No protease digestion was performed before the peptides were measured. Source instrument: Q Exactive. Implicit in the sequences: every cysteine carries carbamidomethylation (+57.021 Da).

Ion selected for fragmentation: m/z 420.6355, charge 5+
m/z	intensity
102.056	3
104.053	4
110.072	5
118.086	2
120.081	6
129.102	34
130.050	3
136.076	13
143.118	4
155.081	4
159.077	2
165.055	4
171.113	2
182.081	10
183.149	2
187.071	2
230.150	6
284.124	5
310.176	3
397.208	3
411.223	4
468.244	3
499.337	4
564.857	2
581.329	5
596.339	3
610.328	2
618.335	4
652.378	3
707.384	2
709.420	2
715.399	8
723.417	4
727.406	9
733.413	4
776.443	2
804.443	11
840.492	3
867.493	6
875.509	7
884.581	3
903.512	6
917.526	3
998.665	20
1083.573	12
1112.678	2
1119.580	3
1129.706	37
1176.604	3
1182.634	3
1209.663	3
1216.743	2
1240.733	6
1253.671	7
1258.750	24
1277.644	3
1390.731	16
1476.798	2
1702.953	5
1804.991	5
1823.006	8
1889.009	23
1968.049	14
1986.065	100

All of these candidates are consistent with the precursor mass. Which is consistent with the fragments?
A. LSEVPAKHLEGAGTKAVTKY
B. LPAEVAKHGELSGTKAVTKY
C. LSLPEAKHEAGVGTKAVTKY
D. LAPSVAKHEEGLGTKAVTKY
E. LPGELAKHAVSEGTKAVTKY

Pick E, LPGELAKHAVSEGTKAVTKY. b and y ions with a match: 8 for A, 11 for B, 8 for C, 9 for D and 15 for E.

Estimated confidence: firm
Matched peaks: 102.056 -> immonium E, 110.072 -> immonium H, 136.076 -> immonium Y, 143.118 -> internal AV-CO, 155.081 -> internal PG, 159.077 -> internal GT, 171.113 -> internal AV, 182.081 -> y1, 183.149 -> a2, 187.071 -> internal GE, 230.150 -> internal TK, 284.124 -> internal PGE, 310.176 -> y2, 397.208 -> b4, 411.223 -> y3, 468.244 -> internal PGELA, 581.329 -> b6, 596.339 -> internal PGELAK, 618.335 -> y12-H2O++, 709.420 -> b7, 867.493 -> y8, 917.526 -> b9, 1083.573 -> y10, 1182.634 -> y11, 1253.671 -> y12, 1390.731 -> b14, 1702.953 -> y16, 1889.009 -> y18, 1968.049 -> y19-H2O, 1986.065 -> y19